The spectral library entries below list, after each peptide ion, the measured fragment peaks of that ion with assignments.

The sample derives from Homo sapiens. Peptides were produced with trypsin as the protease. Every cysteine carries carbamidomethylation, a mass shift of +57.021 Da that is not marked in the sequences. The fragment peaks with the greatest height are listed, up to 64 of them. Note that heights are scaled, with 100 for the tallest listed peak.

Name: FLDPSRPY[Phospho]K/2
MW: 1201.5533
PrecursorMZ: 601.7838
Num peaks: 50
100.795 2
135.052 1
181.584 1
244.146 7
251.067 1
316.399 1
329.534 1
332.977 1
341.105 9
374.212 7
376.189 24 b3+
390.601 1
395.770 2
405.683 12 y6-NH3++
438.644 1
448.606 1
487.194 7 y3+
528.760 8
558.219 8
579.173 8
586.780 11
593.161 6
596.810 13
617.353 5
647.285 4
681.279 4 internal PSRPY[Phospho]
716.373 9 b6+
722.764 7
730.328 10 y5+
756.343 8
769.416 2
827.400 9
827.489 7
828.375 4
829.380 14
834.530 3
878.388 1
924.393 5 y7-H2O+
942.389 5
942.414 39 y7+
942.470 7
944.448 7
956.434 7
1010.437 6
1055.481 6 y8+
1093.491 1
1123.191 1
1136.822 1
1169.649 2
1202.562 100 prec+
Reliability: 98%

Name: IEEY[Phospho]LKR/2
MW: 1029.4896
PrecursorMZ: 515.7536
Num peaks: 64
244.141 1
285.219 1
303.217 2 y2+
330.673 1
353.713 1
355.282 1
356.288 1
399.254 2
410.222 2
416.298 4 y3+
416.306 2
424.187 1
434.180 1
448.751 1
450.723 1
458.174 1
458.263 1
466.105 1
476.272 1
484.110 3 internal EEY[Phospho]-H2O
489.233 3
495.242 1
497.742 8
502.123 1 internal EEY[Phospho]
506.745 1 prec-H2O++
507.761 1
511.345 1
512.320 3
613.279 2
615.206 5 b4+
640.378 2
640.393 2
643.310 1
648.210 1
659.330 15 y4+
690.398 2
708.405 2
717.576 1
728.293 3 b5+
730.300 1
753.339 2
770.360 20 y5-H2O+
771.386 2
786.264 2
788.370 100 y5+
788.405 8
788.443 2
815.389 1
819.443 1
837.453 2
839.371 2
847.432 2
857.412 1
881.386 12
882.364 2
883.387 2
899.404 65 y6-H2O+
899.432 4
899.468 2
917.414 82 y6+
927.398 4
994.477 7
1030.102 1
1030.500 93 prec+
Reliability: 99%